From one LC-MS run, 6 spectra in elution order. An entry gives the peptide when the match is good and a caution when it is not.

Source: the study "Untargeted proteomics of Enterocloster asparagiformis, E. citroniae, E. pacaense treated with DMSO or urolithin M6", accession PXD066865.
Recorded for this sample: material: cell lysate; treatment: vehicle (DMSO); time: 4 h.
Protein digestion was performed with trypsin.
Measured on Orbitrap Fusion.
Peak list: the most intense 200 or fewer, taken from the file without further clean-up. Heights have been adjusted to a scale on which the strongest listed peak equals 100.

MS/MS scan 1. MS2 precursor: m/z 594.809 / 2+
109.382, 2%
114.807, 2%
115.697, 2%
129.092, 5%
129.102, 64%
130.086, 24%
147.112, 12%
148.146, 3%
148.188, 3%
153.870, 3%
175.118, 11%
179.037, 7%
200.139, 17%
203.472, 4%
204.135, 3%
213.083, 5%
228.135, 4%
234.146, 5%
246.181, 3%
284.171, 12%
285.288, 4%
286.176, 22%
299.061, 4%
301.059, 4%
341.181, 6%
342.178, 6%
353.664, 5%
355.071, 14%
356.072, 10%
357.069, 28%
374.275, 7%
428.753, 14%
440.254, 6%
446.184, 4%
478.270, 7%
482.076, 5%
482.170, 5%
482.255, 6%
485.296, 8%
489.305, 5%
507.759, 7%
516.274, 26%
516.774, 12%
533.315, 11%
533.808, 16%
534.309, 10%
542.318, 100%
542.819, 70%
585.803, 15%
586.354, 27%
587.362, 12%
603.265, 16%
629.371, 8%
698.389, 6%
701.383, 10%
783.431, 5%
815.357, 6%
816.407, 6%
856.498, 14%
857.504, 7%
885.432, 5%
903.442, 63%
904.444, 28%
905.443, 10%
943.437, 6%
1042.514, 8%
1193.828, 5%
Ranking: {"VK[+58.0055]SDDPDKVK": "likely"}
Assignments: y1 +K = 147.112 | y2 +V = 246.181 | y3 +K = 374.275 | y4 +D = 489.305 | y5 +P = 586.354 | y6 +D = 701.383 | y7 +D = 816.407 | y8 +S = 903.442 | b2 +VK[+58.0055] = 286.176 | b5 +SDD = 603.265 | b7 +PD = 815.357 | b8 +K = 943.437 | b9 +V = 1042.514 | y1-H2O = 129.102 | y1-NH3 = 130.086 | y8-H2O = 885.432 | precursor-H2O²⁺ = 585.803 | internal PDK = 341.181 | y5 M+1 = 587.362 | y8 M+1 = 904.444 | y8 M+2 = 905.443

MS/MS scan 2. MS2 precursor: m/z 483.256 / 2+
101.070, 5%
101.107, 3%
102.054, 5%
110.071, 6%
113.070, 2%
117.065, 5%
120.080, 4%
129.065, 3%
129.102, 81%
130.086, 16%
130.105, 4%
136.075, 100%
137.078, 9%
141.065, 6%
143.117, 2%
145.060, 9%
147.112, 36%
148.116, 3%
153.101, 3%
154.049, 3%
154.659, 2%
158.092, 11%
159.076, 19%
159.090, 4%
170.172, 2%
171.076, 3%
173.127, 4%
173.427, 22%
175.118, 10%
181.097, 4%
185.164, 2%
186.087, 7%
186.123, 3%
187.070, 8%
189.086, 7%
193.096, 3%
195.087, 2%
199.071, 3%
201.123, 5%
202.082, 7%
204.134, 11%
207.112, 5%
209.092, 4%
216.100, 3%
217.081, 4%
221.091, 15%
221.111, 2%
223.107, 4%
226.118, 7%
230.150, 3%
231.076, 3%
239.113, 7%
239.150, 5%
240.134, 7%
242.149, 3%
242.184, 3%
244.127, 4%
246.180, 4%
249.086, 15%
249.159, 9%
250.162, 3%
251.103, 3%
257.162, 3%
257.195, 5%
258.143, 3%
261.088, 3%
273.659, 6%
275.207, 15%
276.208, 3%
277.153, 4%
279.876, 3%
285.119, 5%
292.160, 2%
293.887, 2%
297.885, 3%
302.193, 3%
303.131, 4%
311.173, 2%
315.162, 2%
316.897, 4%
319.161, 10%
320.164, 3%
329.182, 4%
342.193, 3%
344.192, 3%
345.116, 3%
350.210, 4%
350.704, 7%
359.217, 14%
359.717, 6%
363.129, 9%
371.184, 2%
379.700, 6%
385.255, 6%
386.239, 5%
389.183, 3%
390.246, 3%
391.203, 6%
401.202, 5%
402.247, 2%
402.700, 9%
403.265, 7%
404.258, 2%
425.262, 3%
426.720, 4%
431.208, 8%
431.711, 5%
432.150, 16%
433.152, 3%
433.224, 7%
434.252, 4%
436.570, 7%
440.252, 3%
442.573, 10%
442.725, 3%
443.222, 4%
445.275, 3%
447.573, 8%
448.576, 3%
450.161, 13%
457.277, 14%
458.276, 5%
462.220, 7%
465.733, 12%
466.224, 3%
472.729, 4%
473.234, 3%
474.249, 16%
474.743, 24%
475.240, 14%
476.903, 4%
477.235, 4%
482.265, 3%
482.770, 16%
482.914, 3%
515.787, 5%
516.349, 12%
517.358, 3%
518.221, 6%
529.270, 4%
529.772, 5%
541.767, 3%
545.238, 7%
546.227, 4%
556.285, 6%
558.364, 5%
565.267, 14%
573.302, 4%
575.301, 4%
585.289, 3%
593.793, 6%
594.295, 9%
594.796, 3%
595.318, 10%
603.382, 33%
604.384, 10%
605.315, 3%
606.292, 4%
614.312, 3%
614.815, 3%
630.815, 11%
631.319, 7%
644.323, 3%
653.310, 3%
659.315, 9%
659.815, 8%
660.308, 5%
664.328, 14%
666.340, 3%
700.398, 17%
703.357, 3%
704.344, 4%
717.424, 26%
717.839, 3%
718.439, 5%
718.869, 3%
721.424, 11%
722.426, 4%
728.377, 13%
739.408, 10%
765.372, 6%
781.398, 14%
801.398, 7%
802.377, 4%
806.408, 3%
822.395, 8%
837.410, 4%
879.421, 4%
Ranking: {"[+27.9949]-GYNSLQKK": "very likely"}
Explained intensity: 44%
Backbone bonds with an ion: 6 of 7
Assignments: y1 +K = 147.112 | y2 +K = 275.207 | y3 +Q = 403.265 | y4 +L = 516.349 | y5 +S = 603.382 | y5²⁺ = 302.193 | y6 +N = 717.424 | y6²⁺ = 359.217 | b2 +[+27.9949]-GY = 249.086 | b3 +N = 363.129 | b4 +S = 450.161 | y1-H2O = 129.102 | y1-NH3 = 130.086 | y2-H2O = 257.195 | y3-H2O = 385.255 | y3-NH3 = 386.239 | y6-NH3 = 700.398 | y6-H2O²⁺ = 350.210 | y6-NH3²⁺ = 350.704 | b2-H2O = 231.076 | b3-H2O = 345.116 | b4-H2O = 432.150 | b5-H2O = 545.238 | b7-NH3 = 802.377 | a2 = 221.091 | precursor-H2O²⁺ = 474.249 | precursor-NH3²⁺ = 474.743 | internal SLQ-H2O = 311.173 | internal SLQ = 329.182 | internal NSLQ = 443.222 | internal SLQK = 457.277 | immonium Q = 101.070 | immonium K = 101.107 | immonium Y = 136.075 | y1-H2O M+1 = 130.105 | immonium Y M+1 = 137.078 | y1 M+1 = 148.116 | y2 M+1 = 276.208 | y6²⁺ M+1 = 359.717 | b4-H2O M+1 = 433.152 | internal SLQK M+1 = 458.276 | precursor-NH3²⁺ M+1 = 475.240 | y5 M+1 = 604.384

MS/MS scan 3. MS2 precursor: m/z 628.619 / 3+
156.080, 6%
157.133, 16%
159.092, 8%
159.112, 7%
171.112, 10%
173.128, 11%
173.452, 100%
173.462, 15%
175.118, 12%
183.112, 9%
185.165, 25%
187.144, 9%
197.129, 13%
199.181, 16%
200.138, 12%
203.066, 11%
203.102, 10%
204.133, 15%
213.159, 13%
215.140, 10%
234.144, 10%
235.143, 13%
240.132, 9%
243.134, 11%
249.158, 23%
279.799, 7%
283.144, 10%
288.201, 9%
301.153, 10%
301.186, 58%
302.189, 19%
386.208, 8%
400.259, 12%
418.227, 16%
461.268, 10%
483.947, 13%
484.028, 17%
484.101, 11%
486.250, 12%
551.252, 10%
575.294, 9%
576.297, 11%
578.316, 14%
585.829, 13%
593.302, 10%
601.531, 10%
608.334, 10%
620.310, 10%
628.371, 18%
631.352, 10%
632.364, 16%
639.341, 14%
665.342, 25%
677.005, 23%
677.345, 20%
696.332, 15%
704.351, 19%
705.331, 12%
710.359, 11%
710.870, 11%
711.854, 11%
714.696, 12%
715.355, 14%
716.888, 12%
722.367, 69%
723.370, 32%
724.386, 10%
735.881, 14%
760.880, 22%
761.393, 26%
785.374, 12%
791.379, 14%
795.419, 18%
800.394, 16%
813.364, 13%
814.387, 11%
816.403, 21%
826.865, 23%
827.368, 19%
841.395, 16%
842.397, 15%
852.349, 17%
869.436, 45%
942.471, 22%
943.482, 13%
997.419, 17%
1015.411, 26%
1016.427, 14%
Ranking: {"SDN[+0.9840]GKWYYFGSSGSLSK": "very likely"}
Explained intensity: 22%
Backbone bonds with an ion: 7 of 16
Assignments: y2 +SK = 234.144 | y6 = 578.316 | y7 +S = 665.342 | y8 +G = 722.367 | y9 +F = 869.436 | y15²⁺ = 841.395 | b2 +SD = 203.066 | b7 = 852.349 | b8 +Y = 1015.411 | y8-H2O = 704.351 | y8-NH3 = 705.331 | internal N[+0.9840]GK = 301.153 | immonium W = 159.092 | y8 M+1 = 723.370

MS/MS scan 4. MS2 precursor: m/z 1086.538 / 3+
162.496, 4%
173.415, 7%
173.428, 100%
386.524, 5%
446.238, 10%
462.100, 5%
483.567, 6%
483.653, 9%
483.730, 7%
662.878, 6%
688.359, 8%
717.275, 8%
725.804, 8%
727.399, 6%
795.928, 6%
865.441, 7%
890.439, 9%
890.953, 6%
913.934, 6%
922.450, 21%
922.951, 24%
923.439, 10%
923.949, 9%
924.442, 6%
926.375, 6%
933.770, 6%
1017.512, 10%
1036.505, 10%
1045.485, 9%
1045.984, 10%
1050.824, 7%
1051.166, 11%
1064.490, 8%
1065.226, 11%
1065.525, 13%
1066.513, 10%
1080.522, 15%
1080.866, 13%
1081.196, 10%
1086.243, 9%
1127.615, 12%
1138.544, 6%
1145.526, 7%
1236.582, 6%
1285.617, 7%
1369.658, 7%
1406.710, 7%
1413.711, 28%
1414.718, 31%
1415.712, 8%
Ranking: {"KLTLNLGYSHPVEM[+15.9949]EDPEGIETVLEGQNK picked at isotope +1": "toss-up"}
Assignments: y4 = 446.238 | y6 +LE = 688.359 | y9 +ETV = 1017.512 | y13 = 1413.711 | b10 = 1127.615 | b16²⁺ = 922.450 | b16-NH3²⁺ = 913.934 | precursor-NH3³⁺ = 1080.522 | internal PVEM[+15.9949]ED = 717.275 | b16²⁺ M+1 = 922.951 | precursor-NH3³⁺ M+1 = 1080.866 | precursor-NH3³⁺ M+2 = 1081.196 | y13 M+1 = 1414.718 | y13 M+2 = 1415.712

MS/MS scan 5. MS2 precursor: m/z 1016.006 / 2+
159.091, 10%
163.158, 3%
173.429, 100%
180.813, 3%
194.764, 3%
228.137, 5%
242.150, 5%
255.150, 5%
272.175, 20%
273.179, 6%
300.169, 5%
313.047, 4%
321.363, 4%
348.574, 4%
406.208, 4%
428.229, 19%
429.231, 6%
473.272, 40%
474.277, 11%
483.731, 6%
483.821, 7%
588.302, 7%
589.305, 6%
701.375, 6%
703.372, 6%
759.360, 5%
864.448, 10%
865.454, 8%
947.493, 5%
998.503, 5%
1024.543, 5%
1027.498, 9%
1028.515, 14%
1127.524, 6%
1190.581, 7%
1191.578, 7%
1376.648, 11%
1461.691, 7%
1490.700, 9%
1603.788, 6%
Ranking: {"WIQLNGQYYYLDPATGK picked at isotope +1": "very likely", "WIQLN[+0.9840]GQYYYLDPATGK": "long shot"}
Explained intensity: 43%
Backbone bonds with an ion: 8 of 16
Assignments under the best match: y5 = 473.272 | y6 +D = 588.302 | y7 +L = 701.375 | y8 +Y = 864.448 | y9 +Y = 1027.498 | y10 +Y = 1190.581 | b2 +WI = 300.169 | b3 +Q = 428.229 | a2 = 272.175 | immonium W = 159.091 | a2 M+1 = 273.179 | b3 M+1 = 429.231 | y5 M+1 = 474.277 | y6 M+1 = 589.305 | y8 M+1 = 865.454 | y10 M+1 = 1191.578

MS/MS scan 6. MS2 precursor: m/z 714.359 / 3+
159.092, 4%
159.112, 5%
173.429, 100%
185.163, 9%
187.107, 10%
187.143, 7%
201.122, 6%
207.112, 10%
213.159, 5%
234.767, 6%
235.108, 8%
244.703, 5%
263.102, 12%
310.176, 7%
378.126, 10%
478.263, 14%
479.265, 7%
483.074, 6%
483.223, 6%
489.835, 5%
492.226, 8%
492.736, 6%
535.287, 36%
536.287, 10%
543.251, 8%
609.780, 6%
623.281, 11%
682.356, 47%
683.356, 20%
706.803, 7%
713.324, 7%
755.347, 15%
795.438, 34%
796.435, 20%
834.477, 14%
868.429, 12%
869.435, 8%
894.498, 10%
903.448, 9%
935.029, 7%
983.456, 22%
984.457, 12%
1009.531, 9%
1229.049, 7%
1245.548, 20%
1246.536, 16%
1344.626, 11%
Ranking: {"AIHDNFGLDFDVLFGPAYK picked at isotope +2": "near certain"}
Explained intensity: 62%
Backbone bonds with an ion: 10 of 18
Assignments: y2 +YK = 310.176 | y4 +PA = 478.263 | y5 +G = 535.287 | y6 +F = 682.356 | y7 +L = 795.438 | y8 +V = 894.498 | y9 +D = 1009.531 | b7 = 755.347 | b8 +L = 868.429 | b9 +D = 983.456 | b9²⁺ = 492.226 | b11 +FD = 1245.548 | b11²⁺ = 623.281 | b12 +V = 1344.626 | b9-H2O²⁺ = 483.223 | internal VL-CO = 185.163 | internal AY-CO = 207.112 | internal VL = 213.159 | internal AY = 235.108 | internal DF = 263.102 | internal DFD = 378.126 | y4 M+1 = 479.265 | y5 M+1 = 536.287 | y6 M+1 = 683.356 | y7 M+1 = 796.435 | b8 M+1 = 869.435 | b9 M+1 = 984.457